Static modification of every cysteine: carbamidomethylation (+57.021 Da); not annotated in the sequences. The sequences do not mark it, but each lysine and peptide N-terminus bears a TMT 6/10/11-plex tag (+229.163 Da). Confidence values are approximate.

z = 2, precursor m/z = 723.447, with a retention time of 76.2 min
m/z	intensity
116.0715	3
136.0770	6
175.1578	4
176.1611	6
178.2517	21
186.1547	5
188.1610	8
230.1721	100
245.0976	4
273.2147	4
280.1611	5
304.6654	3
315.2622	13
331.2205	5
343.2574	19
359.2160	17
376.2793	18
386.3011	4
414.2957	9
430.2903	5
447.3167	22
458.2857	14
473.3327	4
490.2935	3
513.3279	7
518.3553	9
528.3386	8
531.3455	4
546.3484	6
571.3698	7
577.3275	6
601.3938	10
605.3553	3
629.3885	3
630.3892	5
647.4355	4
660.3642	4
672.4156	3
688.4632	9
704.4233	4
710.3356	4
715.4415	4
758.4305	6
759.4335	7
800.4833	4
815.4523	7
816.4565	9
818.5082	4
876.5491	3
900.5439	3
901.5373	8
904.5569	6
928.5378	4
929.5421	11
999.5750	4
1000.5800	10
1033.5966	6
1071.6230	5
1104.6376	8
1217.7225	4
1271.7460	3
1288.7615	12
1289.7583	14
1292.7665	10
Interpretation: LANTEGLAAK - 99%
Modified residues: only the fixed ones
Chemical formula: C58[13C]8H114N14[15N]2O19
Intensity explained: 47%
Cleavages seen: 9 of 9
Source protein: Uncharacterized protein (Dhaf_3720, B8FRH6)
Protein's organism: Desulfitobacterium hafniense
Peptide ends: one end was not made by the enzyme
Stretches of unproven order: none
Peak identities:
116.0715	3	none
136.0770	6	none
175.1578	4	none
176.1611	6	none
178.2517	21	none
186.1547	5	none
188.1610	8	none
230.1721	100	intact tag
245.0976	4	none
273.2147	4	none
280.1611	5	none
304.6654	3	none
315.2622	13	a1
331.2205	5	none
343.2574	19	b1
359.2160	17	none
376.2793	18	y1
386.3011	4	a2
414.2957	9	b2
430.2903	5	y2-NH3
447.3167	22	y2
458.2857	14	none
473.3327	4	none
490.2935	3	none
513.3279	7	none
518.3553	9	y3
528.3386	8	b3
531.3455	4	none
546.3484	6	none
571.3698	7	none
577.3275	6	none
601.3938	10	a4
605.3553	3	none
629.3885	3	b4
630.3892	5	none
647.4355	4	none
660.3642	4	none
672.4156	3	none
688.4632	9	y5
704.4233	4	none
710.3356	4	none
715.4415	4	none
758.4305	6	b5
759.4335	7	none
800.4833	4	y6-NH3
815.4523	7	b6
816.4565	9	none
818.5082	4	none
876.5491	3	none
900.5439	3	y7-H2O
901.5373	8	none
904.5569	6	none
928.5378	4	b7
929.5421	11	none
999.5750	4	b8
1000.5800	10	none
1033.5966	6	none
1071.6230	5	none
1104.6376	8	none
1217.7225	4	none
1271.7460	3	none
1288.7615	12	none
1289.7583	14	none
1292.7665	10	none

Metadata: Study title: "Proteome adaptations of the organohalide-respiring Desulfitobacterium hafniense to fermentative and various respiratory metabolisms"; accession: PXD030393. Sample species: Desulfitobacterium hafniense DCB-2. Experimental condition: strain: DCB-2; material: cells; extract: OFF-Gel peptide fraction; fraction: 06. The proteins underwent trypsin digestion. Setup: Orbitrap Fusion Lumos, HCD.